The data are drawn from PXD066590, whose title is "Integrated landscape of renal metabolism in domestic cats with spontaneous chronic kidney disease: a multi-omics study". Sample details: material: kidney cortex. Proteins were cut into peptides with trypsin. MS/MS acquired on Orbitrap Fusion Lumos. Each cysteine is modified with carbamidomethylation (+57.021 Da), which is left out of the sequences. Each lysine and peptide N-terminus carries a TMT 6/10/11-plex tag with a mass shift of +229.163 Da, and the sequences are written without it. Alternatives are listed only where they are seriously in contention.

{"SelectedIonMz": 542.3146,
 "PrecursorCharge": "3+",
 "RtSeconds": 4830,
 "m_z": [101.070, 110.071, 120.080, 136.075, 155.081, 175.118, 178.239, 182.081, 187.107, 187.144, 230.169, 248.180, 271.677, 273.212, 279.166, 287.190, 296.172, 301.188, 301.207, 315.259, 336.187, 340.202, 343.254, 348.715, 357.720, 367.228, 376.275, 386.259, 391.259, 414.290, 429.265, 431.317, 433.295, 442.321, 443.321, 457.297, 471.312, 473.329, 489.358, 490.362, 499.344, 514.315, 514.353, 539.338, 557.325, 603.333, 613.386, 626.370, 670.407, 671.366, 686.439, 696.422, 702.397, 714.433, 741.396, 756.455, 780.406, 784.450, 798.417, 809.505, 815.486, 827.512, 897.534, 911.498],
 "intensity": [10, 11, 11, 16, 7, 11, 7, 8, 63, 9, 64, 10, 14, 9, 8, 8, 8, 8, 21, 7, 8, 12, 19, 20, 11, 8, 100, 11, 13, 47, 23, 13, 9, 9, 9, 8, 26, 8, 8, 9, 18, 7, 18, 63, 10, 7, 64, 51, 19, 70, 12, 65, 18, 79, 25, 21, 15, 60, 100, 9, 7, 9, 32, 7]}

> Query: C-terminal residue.
K = lysine.

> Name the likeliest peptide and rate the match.
ALQATIGN(deam)SYK (0.99)

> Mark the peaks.
101.070	imm. Q
136.075	imm. Y
230.169	cleaved tag
273.212	a1
301.207	b1
376.275	y1
414.290	b2
514.353	a3
539.338	y2
613.386	b4
626.370	y3
686.439	a5
696.422	b5-H2O
714.433	b5
741.396	y4
780.406	y5-H2O
798.417	y5
809.505	b6-H2O
827.512	b6
911.498	y6

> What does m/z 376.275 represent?
The annotation at m/z 376.275 is y1, which stands for the last residue (K), charge 1+.